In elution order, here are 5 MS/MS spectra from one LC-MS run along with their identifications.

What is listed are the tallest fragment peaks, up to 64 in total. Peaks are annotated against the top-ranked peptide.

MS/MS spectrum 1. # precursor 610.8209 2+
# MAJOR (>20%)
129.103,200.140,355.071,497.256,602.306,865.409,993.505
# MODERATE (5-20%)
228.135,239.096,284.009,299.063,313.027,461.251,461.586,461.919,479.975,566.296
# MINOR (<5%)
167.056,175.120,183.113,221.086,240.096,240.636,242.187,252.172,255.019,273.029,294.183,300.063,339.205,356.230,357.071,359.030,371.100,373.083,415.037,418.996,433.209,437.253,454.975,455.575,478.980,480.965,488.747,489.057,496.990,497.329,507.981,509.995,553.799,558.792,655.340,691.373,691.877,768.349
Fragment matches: 175.120: y1; 200.140: a2; 228.135: b2; 242.187: int(IK); 339.205: b3-NH3; 356.230: b3; 433.209: y7++; 437.253: y3; 488.747: y8-NH3++; 497.256: y8++; 553.799: y9++; 566.296: y4; 602.306: prec-NH3++; 655.340: b6; 768.349: y6; 865.409: y7; 993.505: y8
Ranking:
* NIKPSDEVYR (confident)

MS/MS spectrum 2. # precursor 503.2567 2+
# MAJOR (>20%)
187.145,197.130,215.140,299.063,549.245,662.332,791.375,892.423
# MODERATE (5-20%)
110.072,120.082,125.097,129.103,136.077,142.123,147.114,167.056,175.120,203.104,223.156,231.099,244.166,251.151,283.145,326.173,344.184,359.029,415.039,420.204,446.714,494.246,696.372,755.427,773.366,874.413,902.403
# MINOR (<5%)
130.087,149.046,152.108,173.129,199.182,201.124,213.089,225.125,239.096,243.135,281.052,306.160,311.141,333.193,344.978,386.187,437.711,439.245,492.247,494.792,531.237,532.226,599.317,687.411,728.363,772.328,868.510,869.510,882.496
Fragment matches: 175.120: y1; 187.145: a2; 197.130: b2-H2O; 203.104: int(TE-CO); 213.089: int(TE-H2O); 215.140: b2; 225.125: int(EI-H2O); 231.099: int(TE); 243.135: int(EI); 306.160: y2; 326.173: b3-H2O; 344.184: b3; 420.204: y3; 437.711: y7-H2O++; 446.714: y7++; 531.237: y4-H2O; 532.226: y4-NH3; 549.245: y4; 662.332: y5; 773.366: y6-H2O; 791.375: y6; 874.413: y7-H2O; 892.423: y7
Ranking:
* ITEIENMR (confident)

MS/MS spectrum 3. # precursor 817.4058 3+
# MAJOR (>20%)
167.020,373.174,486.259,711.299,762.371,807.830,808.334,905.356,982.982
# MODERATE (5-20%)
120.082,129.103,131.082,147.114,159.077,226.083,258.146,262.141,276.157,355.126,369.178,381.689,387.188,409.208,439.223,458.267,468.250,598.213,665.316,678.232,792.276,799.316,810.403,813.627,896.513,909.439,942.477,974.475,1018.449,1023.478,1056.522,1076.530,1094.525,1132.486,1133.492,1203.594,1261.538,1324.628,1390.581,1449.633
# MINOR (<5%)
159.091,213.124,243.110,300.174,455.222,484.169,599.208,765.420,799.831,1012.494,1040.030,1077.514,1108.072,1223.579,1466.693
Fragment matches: 120.082: Imm-F; 129.103: y1-H2O; 131.082: a2; 147.114: y1; 159.077: b2; 258.146: b3; 276.157: y2; 373.174: b4; 381.689: y6++; 439.223: y3; 455.222: y7++; 458.267: a5; 468.250: b5-H2O; 486.259: b5; 665.316: y5; 762.371: y6; 765.420: b8-H2O; 896.513: b9; 909.439: y7; 974.475: y17-NH3++; 982.982: y17++; 1023.478: y8; 1094.525: y9
Ranking:
* SAVDLPVTLTETEANFPPEYEK (confident)

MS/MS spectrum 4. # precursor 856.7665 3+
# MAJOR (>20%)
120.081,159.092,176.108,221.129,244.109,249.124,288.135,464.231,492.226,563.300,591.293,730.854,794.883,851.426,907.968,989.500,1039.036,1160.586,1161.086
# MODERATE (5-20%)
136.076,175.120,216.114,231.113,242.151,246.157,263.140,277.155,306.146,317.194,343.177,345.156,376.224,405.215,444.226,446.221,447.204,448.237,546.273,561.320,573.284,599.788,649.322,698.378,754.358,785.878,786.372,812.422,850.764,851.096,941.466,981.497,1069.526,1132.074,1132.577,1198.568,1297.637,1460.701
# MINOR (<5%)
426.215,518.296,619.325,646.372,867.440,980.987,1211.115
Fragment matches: 120.081: Imm-F; 136.076: Imm-Y; 159.092: Imm-W; 175.120: y1; 216.114: int(GW-CO); 221.129: a2; 231.113: b2-H2O; 242.151: int(LQ); 244.109: int(GW); 246.157: y2; 249.124: b2; 263.140: int(VY); 277.155: int(YL); 288.135: b3-H2O; 306.146: b3; 317.194: y3; 343.177: int(GWV); 345.156: int(TGW); 376.224: int(VYL); 405.215: int(LQY); 444.226: int(TGWV); 448.237: y4; 464.231: a4; 492.226: b4; 518.296: int(YLLQ); 561.320: y5; 563.300: a5; 573.284: b5-H2O; 591.293: b5; 599.788: y10++; 649.322: y11++; 698.378: y6; 730.854: y12++; 754.358: b6; 785.878: y13-H2O++; 786.372: y13-NH3++; 794.883: y13++; 812.422: y7; 850.764: prec-H2O+++; 851.096: prec-NH3+++; 851.426: y14++; 867.440: b7; 907.968: y15++; 941.466: y8; 980.987: y16-NH3++; 981.497: y16-NH3++ 13C; 989.500: y16++; 1039.036: y17++; 1069.526: y9; 1132.074: y18++; 1132.577: y18++ 13C; 1160.586: y19++; 1161.086: y19++ 13C; 1198.568: y10; 1211.115: y20++; 1297.637: y11; 1460.701: y12
Ranking:
* FTGWVYLLQYVEQENHLMAAR (confident)

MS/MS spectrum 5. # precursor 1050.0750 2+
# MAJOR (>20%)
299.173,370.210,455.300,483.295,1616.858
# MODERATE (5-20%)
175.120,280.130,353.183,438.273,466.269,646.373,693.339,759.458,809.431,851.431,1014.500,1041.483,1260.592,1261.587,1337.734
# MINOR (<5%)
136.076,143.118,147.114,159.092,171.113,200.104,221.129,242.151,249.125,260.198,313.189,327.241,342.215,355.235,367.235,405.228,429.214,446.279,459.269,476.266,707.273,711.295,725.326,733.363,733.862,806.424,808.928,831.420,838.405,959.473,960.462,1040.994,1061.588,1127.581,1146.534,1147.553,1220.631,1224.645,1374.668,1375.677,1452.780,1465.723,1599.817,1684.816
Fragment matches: 136.076: Imm-Y; 143.118: a2; 159.092: Imm-W; 171.113: b2; 200.104: int(QA); 242.151: int(LQ); 280.130: y2; 299.173: b3; 313.189: int(LQA); 342.215: a4; 353.183: b4-NH3; 370.210: b4; 455.300: a5; 466.269: b5-NH3; 483.295: b5; 693.339: y5; 806.424: y6; 808.928: y13++; 809.431: y13++ 13C; 1599.817: y13-NH3; 1616.858: y13
Ranking:
* GLQAIPLSVDLWIHYINF (probable)

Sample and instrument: Sample organism: Homo sapiens. Fragmentation mode: HCD.